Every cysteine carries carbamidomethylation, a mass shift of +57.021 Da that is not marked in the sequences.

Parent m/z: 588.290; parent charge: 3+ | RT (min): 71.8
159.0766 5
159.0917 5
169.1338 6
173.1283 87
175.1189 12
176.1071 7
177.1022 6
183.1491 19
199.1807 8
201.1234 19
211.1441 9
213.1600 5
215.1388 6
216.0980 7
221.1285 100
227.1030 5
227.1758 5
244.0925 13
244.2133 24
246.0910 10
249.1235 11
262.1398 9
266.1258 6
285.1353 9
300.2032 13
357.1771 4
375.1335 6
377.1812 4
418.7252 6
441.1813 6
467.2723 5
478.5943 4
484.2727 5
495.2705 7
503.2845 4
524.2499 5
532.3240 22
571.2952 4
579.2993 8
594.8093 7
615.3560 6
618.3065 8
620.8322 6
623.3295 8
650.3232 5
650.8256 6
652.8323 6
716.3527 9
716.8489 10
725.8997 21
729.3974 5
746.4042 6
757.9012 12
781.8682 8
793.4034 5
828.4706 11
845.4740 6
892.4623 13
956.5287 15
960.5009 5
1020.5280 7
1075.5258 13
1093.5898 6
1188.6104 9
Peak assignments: 173.1283 = a2 | 201.1234 = b2 | 1075.5258 = y9 | 716.8489 = y12++ isotope | 262.1398 = y2 | 716.3527 = y12++ | 1188.6104 = y10 | 781.8682 = y13++ | 618.3065 = y5 | 594.8093 = y10++ | 650.8256 = y11-H2O++ isotope | 746.4042 = y6 | 845.4740 = y7 | 375.1335 = MNE internal | 960.5009 = y8 | 650.3232 = y11-H2O++ | 357.1771 = NEL internal | 503.2845 = y4
First choice: SLMNELDDVKDQLDK
Conf.: 99%
Mods: none
Molecular formula: C73H123N19O29S
Intensity explained: 31%
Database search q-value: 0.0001
Organism: Entamoeba histolytica
Observed mass: 1761.848 Da

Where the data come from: The analysed material came from Entamoeba histolytica HM-1:IMSS. The proteins had been digested by trypsin. Spectra were acquired on Orbitrap Fusion Lumos.